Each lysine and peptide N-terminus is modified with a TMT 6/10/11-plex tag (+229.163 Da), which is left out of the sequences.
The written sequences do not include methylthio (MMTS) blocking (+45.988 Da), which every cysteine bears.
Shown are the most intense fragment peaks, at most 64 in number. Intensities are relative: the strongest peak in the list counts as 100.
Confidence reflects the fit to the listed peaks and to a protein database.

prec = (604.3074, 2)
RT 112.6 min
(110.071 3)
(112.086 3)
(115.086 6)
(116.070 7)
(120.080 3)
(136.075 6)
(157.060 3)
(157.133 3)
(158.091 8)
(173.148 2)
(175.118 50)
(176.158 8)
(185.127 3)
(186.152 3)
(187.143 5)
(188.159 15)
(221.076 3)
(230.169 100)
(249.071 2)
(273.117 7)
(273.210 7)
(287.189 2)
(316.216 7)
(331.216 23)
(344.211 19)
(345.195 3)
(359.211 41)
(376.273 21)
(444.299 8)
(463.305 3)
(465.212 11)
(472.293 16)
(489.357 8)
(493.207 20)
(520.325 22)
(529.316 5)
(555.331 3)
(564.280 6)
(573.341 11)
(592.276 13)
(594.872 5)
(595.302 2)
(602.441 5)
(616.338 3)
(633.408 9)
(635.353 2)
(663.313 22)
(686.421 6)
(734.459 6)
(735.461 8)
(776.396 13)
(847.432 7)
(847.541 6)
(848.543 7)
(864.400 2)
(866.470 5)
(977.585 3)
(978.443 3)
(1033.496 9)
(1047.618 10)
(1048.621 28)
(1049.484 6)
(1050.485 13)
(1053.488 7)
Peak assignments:
175.118 y1 +R
616.338 y6
864.400 y8 +CV
344.211 b1 +N
493.207 b2 +C
592.276 b3 +V
663.313 b4 +A
776.396 b5 +I
847.432 b6 +A
1033.496 b8 +AD
158.091 y1-NH3
273.117 y2-NH3
316.216 a1
465.212 a2
564.280 a3
595.302 p-H2O++
112.086 Imm-R-NH3
230.169 intact tag
Putative peptide: NCVAIAADR
Confidence: 99%
Modified residues: only the fixed ones; Mass error: -4.1 ppm; Share of listed intensity explained: 45%; Cleavages seen: 7 of 8; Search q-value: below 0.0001; Residues the ladder does not order: A7-D8

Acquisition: The study covers Mus musculus and Rattus norvegicus. Digestion protease: trypsin. Acquisition instrument: Q Exactive HF.